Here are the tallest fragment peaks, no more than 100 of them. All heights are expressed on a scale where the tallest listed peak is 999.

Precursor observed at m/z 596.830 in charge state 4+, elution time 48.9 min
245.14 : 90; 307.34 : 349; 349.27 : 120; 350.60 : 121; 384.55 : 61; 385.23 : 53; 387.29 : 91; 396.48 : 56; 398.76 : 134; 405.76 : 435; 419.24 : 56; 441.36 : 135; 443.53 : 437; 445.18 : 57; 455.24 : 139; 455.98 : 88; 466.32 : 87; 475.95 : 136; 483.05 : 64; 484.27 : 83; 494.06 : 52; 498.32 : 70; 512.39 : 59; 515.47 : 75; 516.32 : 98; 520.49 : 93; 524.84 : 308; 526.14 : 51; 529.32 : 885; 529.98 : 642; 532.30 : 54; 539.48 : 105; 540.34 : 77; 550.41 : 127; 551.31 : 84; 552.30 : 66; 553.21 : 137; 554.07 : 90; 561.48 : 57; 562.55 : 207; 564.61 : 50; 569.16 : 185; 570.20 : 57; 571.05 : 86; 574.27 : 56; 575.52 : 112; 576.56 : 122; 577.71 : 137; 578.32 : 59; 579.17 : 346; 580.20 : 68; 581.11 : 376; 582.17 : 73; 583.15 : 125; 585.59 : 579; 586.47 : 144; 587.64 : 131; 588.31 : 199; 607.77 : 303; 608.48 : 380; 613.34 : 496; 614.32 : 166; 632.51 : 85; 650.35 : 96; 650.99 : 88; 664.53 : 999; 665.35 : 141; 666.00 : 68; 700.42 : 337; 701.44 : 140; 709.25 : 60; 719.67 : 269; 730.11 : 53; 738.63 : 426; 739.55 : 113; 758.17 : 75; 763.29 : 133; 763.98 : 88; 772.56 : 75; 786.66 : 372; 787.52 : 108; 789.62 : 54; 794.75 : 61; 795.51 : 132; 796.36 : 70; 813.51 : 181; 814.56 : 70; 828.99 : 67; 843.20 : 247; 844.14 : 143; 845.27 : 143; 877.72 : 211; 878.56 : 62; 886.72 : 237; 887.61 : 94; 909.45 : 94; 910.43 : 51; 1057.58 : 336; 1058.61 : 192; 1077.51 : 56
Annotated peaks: {"387.29": "y3", "516.32": "y4", "613.34": "y5", "307.34": "y5^2+", "700.42": "y6", "813.51": "y7", "1057.58": "y9", "529.32": "y9^2+", "738.63": "y13^2+", "719.67": "y19^3+", "763.29": "y20^3+", "550.41": "b5", "349.27": "b6^2+", "398.76": "b7^2+", "909.45": "b8", "455.24": "b8^2+", "1077.51": "b10", "539.48": "b10^2+", "607.77": "b11^2+", "405.76": "b11^3+", "664.53": "b12^2+", "443.53": "b12^3+", "786.66": "b14^2+", "524.84": "b14^3+", "843.20": "b15^2+", "886.72": "b16^2+", "498.32": "y4-H2O", "532.30": "b5-H2O", "614.32": "y5 13C", "701.44": "y6 13C", "814.56": "y7 13C", "910.43": "b8 13C", "1058.61": "y9 13C"}
Putative peptide: PMALHM[Oxidation]VLPAHLPFLSPEVLR
Confidence in the match: moderate
Other candidates: PM[Oxidation]ALHMVLPAHLPFLSPEVLR (very weak)
These differ only in where the modification sits.
Neutral mass: 2383.291 Da

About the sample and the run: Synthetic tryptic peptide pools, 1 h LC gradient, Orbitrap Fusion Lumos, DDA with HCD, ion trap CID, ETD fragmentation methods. The sample: run type: standard; material: synthetic tryptic peptide pool. Fragmentation mode: CID. Expect fragment mass errors of up to 0.5 m/z. The sample consists of synthetic peptides.